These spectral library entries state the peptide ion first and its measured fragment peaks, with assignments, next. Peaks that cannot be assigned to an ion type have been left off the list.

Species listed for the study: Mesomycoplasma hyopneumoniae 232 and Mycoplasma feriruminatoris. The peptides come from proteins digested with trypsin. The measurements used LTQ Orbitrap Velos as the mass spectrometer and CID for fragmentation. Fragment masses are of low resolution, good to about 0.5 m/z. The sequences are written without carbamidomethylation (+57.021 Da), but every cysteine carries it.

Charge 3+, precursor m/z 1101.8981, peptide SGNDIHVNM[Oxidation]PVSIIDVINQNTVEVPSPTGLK
```
x=515.29 y=14 y5
x=681.47 y=6 y7-H2O
x=699.41 y=89 y7
x=700.44 y=14 y7 isotope
x=798.48 y=37 y8
x=799.53 y=7 y8 isotope
x=805.31 y=9 b15++
x=848.47 y=5 y16++
x=909.51 y=5 y9-H2O
x=927.59 y=33 y9
x=928.57 y=7 y9 isotope
x=984.57 y=9 b9
x=985.42 y=5 b9 isotope
x=1026.72 y=17 y10
x=1027.71 y=10 y10 isotope
x=1032.31 y=14 b19++
x=1127.64 y=10 y11
x=1139.77 y=6 b21++
x=1180.42 y=22 b11 or b22-H2O++
x=1188.98 y=18 b22++
x=1241.70 y=24 y12
x=1242.76 y=10 y12 isotope
x=1244.86 y=13 b23-H2O++
x=1294.53 y=60 b24-H2O++ or b24-NH3++
x=1303.53 y=100 b24++
x=1352.76 y=15 y13-NH3 or a13
x=1369.86 y=10 y13
x=1380.80 y=11 b13
x=1483.90 y=19 y14
x=1484.92 y=13 y14 isotope
x=1493.99 y=11 b14 or b28++
x=1579.36 y=8 b30++
x=1580.29 y=13 y29++
x=1596.82 y=6 y15
x=1689.90 y=7 b16-H2O
x=1707.94 y=8 b16
x=1709.03 y=5 b16 isotope
x=1820.97 y=7 b17
x=1821.99 y=10 b17 isotope
```
Estimated probability: 0.98

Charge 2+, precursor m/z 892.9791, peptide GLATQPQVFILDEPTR
```
x=325.17 y=2 b4-H2O
x=343.17 y=2 b4
x=373.17 y=5 y3
x=453.20 y=9 b5-H2O
x=484.31 y=2 y4-H2O
x=502.22 y=10 y4
x=503.17 y=2 y4 isotope
x=617.30 y=11 y5
x=618.24 y=2 y5 isotope
x=657.81 y=11 y11++
x=696.47 y=3 b7
x=730.39 y=19 y6
x=731.40 y=4 y6 isotope
x=777.38 y=5 b8-H2O
x=795.41 y=7 b8
x=796.52 y=2 b8 isotope
x=843.48 y=14 y7
x=844.54 y=3 y7 isotope
x=924.53 y=2 b9-H2O
x=942.63 y=3 b9
x=990.55 y=25 y8
x=991.63 y=10 y8 isotope
x=1037.61 y=2 b10-H2O
x=1055.54 y=7 b10
x=1056.58 y=3 b10 isotope
x=1089.62 y=8 y9
x=1090.67 y=4 y9 isotope
x=1168.82 y=3 b11
x=1169.69 y=2 b11 isotope
x=1217.71 y=4 y10
x=1314.72 y=100 y11
x=1315.74 y=54 y11 isotope
x=1412.81 y=3 b13
x=1413.86 y=2 b13 isotope
x=1442.84 y=4 y12
x=1443.88 y=3 y12 isotope
```
Estimated probability: 0.99

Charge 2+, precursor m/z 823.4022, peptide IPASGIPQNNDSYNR
```
x=398.14 y=8 a5
x=408.26 y=2 b5-H2O
x=426.17 y=14 b5
x=427.16 y=3 b5 isotope
x=511.34 y=12 a6
x=539.18 y=17 y4
x=540.25 y=4 y4 isotope
x=554.35 y=8 y9++
x=654.28 y=1 y5
x=766.72 y=9 y14++
x=768.28 y=3 y6
x=882.35 y=4 y7
x=883.37 y=1 y7 isotope
x=1010.53 y=3 y8
x=1011.53 y=1 y8 isotope
x=1090.52 y=5 b11-NH3
x=1091.51 y=2 b11-NH3 isotope
x=1107.45 y=100 y9
x=1108.44 y=43 y9 isotope
x=1277.65 y=3 y11
x=1278.62 y=3 y11 isotope
x=1364.58 y=3 y12
x=1365.62 y=2 y12 isotope
x=1435.69 y=4 y13
x=1436.71 y=2 y13 isotope
```
Estimated probability: 0.99